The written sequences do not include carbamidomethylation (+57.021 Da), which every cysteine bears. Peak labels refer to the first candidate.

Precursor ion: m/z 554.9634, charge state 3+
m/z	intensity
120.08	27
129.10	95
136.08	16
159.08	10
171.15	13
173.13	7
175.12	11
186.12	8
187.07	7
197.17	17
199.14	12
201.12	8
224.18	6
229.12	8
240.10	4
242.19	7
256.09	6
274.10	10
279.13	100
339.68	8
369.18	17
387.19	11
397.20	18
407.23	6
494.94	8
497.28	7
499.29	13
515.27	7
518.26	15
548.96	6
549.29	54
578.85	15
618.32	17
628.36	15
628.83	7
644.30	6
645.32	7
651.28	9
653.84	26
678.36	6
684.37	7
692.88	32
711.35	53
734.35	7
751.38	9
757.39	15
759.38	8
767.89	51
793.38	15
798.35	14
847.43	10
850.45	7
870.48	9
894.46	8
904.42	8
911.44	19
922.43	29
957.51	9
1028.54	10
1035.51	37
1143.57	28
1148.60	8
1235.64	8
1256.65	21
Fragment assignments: y2 at 279.13 | y3 at 407.23 | y5 at 678.36 | y5^2 at 339.68 | y6 at 793.38 | y6^2 at 397.20 | y7 at 922.43 | y8 at 1035.51 | y8^2 at 518.26 | y9 at 1148.60 | y10 at 1235.64 | y10^2 at 618.32 | y11^2 at 653.84 | y12^2 at 711.35 | y13^2 at 767.89 | b2 at 242.19 | b6 at 628.36 | b11 at 1256.65 | b11^2 at 628.83 | b12^2 at 692.88 | y7-18 at 904.42 | y11-17^2 at 645.32 | y13-17^2 at 759.38 | b2-18 at 224.18 | b5-18 at 497.28 | b12-17^2 at 684.37 | precursor-18^3 at 548.96 | precursor-17^3 at 549.29 | int AS at 159.08 | int SI-28 at 173.13 | int DA at 187.07 | int SI at 201.12 | int LD at 229.12 | int DAS-18 at 256.09 | int DAS at 274.10 | int LDAS at 387.19 | immonium Y at 136.08
Candidates, best first:
1. KLDASILEDRDKPY - secure, 99%
Precursor error: +3.6 ppm
From protein: Zinc finger protein ubi-d4 (DPF2, Q92785)
Location: 196-209
Measured neutral mass: 1661.868 Da
Residues the ladder does not order: R10-D11, P13-Y14

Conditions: Sample: Homo sapiens. Fragmented using HCD.